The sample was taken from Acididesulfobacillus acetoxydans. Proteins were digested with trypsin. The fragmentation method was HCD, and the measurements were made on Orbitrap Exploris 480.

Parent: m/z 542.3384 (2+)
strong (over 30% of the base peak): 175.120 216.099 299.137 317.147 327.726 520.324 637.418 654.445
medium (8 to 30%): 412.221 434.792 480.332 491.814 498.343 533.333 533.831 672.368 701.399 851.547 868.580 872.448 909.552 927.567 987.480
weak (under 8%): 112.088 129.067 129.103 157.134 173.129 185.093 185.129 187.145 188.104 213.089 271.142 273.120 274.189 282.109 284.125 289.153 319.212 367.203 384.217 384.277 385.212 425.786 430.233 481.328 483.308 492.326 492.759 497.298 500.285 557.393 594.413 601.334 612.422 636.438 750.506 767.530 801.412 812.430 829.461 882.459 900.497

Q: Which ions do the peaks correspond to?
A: y1 +R (175.12), y4 +LIR (557.39), y5 +P (654.45), y5^2 (327.73), y6 +I (767.53), y7 +T (868.58), y7^2 (434.79), y8^2 +N (491.81), b2 +TN (216.10), b3 +T (317.15), b4 +I (430.23), b8 (909.55), y5-NH3 (637.42), y5-NH3^2 (319.21), y6-NH3 (750.51), y7-NH3 (851.55), y7-H2O^2 (425.79), b3-H2O (299.14), b4-H2O (412.22), a2 (188.10), a3 (289.15), precursor-H2O^2 (533.33), int PLIR (480.33), immonium R-NH3 (112.09), precursor-H2O^2 M+1 (533.83)

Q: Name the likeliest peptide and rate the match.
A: TNTIPLIRR
Reliability: 99%
Lower-ranked matches: -

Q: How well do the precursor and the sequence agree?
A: Calculated m/z: 542.3353; error: +5.7 ppm.